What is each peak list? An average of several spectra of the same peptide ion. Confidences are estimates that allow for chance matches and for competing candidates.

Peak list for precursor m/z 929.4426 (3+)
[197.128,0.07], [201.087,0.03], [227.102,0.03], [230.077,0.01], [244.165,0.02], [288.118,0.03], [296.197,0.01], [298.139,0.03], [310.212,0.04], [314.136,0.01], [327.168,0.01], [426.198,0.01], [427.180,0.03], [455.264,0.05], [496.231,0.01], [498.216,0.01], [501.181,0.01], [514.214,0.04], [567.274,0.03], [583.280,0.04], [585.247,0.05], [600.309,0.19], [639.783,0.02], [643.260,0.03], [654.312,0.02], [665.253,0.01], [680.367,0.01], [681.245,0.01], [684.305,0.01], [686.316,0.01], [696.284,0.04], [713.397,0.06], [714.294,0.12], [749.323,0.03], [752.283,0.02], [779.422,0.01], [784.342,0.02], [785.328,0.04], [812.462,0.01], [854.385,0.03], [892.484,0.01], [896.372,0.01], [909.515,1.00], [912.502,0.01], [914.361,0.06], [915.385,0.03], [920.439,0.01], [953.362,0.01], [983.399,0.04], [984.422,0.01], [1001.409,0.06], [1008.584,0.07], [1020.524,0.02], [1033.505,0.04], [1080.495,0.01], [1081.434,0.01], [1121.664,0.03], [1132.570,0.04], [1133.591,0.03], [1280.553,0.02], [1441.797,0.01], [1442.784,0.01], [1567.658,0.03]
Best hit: AESPEAEAESPLS[+79.9663]SEALVPVLPAQER (prob. 45%); or AESPEAEAESPLSS[+79.9663]EALVPVLPAQER (prob. 35%); or AESPEAEAES[+79.9663]PLSSEALVPVLPAQER (prob. 15%)
Source protein: Peptidase inhibitor 16 (Pi16, Q9ET66) | Location: 395-420
Explained peaks under the best match:
int(VP) 197.128
b2+ 201.087
int(PE) 227.102
b3+ 288.118
int(VPV) 296.197
int(PEA) 298.139
int(LVP) 310.212
int(ESP) 314.136
int(PAQE) 426.198
int(PEAE) 427.180
y8++ 455.264
int(PEAEA) 498.216
b5+ 514.214
y5-NH3+ 583.280
b6+ 585.247
y5+ 600.309
int(PLS[+79.9663]SEA) 665.253
b7-H2O+ 696.284
y6+ 713.397
b7+ 714.294
b8+ 785.328
y7+ 812.462
y8-NH3+ 892.484
b9-H2O+ 896.372
y8+ 909.515
b9+ 914.361
b10-H2O+ 983.399
b10+ 1001.409
y9+ 1008.584
y10+ 1121.664
b13-H3PO4+ 1280.553
b16-H3PO4+ 1567.658

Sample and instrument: The analysed material came from Mus musculus. Fragmentation = HCD.